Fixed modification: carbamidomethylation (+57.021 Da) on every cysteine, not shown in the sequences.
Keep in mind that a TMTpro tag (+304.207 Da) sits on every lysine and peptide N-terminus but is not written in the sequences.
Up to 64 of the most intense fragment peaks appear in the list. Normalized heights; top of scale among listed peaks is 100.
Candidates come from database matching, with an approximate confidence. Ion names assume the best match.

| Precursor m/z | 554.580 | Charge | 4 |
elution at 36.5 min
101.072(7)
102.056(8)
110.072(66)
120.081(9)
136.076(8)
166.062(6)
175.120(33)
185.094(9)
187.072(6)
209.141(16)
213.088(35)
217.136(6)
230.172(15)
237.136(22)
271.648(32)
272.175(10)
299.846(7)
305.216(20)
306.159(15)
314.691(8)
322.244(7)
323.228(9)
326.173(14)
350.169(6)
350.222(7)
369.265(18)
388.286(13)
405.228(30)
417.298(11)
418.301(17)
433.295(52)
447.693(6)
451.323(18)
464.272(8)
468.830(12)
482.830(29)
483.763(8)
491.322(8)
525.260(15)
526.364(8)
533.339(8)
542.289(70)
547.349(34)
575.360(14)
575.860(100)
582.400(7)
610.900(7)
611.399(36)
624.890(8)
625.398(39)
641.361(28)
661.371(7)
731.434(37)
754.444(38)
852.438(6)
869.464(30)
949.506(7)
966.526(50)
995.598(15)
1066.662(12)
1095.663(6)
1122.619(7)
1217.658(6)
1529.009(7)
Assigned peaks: 575.860 b5(2+); 542.289 y4; 110.072 Imm-H; 433.295 b2(2+); 966.526 y8; 625.398 b6(2+); 754.444 y6; 731.434 b8(2+); 213.088 internal-PD; 547.349 b4(2+); 175.120 y1; 271.648 y4(2+); 405.228 y3; 869.464 y7; 482.830 b3(2+); 641.361 y5; 237.136 internal-VH; 305.216 tag ion; 369.265 b1(2+); 209.141 internal-VH-28; 306.159 y2; 525.260 y4-17; 326.173 internal-PDL; 185.094 internal-PD-28; 102.056 Imm-E; 483.763 y8(2+); 949.506 y8-17; 101.072 Imm-Q; 1122.619 y10; 350.222 internal-LVH; 661.371 internal-PDLVHV; 852.438 y7-17; 187.072 internal-EG
Proposed peptides: {"KQVEGVPDLVHVMR": "very strong, 99%"}
Mods: only the fixed ones | Molecular formula: C86[13C]14H169N23[15N]4O26S | Theoretical neutral mass: 2214.2804 Da | Backbone bonds with an ion: 13 of 13 | Taxon: Mus musculus | Measured neutral mass: 2214.291 Da | Residues whose order the peaks leave open: none

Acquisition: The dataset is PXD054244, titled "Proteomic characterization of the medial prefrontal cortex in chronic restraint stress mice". The sample comes from Mus musculus. Conditions of this sample: material: medial prefrontal cortex. Digestion was done with trypsin. MS instrument: Orbitrap Fusion Lumos.